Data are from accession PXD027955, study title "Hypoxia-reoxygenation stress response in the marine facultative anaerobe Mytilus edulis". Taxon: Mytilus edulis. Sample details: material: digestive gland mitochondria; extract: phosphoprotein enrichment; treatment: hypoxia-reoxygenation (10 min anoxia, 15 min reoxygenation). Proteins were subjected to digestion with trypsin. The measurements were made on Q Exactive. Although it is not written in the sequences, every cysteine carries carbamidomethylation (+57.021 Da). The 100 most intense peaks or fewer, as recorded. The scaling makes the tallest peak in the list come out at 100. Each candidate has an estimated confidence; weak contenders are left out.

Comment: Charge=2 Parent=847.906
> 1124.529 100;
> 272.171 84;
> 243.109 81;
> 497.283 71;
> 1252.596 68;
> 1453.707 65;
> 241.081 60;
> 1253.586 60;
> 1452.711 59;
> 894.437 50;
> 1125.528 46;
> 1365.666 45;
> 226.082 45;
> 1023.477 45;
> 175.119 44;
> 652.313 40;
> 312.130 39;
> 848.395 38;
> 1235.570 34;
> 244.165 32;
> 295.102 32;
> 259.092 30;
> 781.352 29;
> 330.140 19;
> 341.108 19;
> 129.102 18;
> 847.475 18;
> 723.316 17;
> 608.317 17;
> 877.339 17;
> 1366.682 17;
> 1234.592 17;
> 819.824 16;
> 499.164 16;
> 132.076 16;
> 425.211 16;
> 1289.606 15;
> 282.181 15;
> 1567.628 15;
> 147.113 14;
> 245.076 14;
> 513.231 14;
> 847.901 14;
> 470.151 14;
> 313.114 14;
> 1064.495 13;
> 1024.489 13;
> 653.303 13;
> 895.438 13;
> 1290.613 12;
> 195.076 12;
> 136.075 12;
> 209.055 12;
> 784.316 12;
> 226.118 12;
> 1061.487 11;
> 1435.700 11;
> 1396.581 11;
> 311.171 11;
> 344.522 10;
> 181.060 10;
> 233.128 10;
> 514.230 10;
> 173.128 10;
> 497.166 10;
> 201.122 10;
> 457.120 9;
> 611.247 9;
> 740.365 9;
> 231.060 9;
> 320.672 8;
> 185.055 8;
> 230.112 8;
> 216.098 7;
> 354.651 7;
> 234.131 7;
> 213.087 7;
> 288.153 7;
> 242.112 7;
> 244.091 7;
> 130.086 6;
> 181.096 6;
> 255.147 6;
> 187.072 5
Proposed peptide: NQSLQTEIENHEPR, secure, 99%
PTMs: none; Formula: C69H111N23O27; Calculated monoisotopic mass: 1693.8020 Da; Backbone bonds with an ion: 10 of 13; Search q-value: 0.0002; From protein: Spectrin beta chain (MEDL_33066, A0A8S3SLQ4); Protein positions: 1438-1451; Taxon: Mytilus edulis; Residues the ladder does not order: N1-Q2, N10-E12
Fragment matches: 175.119 y1+ | 272.171 y2+ | 652.313 y5+ | 781.352 y6+ | 894.437 y7+ | 1023.477 y8+ | 1124.529 y9+ | 1252.596 y10+ | 1365.666 y11+ | 1452.711 y12+ | 243.109 b2+ | 330.140 b3+ | 255.147 y2-NH3+ | 1234.592 y10-H2O+ | 1235.570 y10-NH3+ | 1435.700 y12-NH3+ | 226.082 b2-NH3+ | 312.130 b3-H2O+ | 313.114 b3-NH3+ | 425.211 b4-H2O+ | 847.901 precursor++ | 173.128 SL-CO internal | 201.122 SL internal | 216.098 QS internal | 230.112 QT internal | 244.091 EN internal | 895.438 y7+ 13C | 1024.489 y8+ 13C | 1125.528 y9+ 13C | 1453.707 y12+ 13C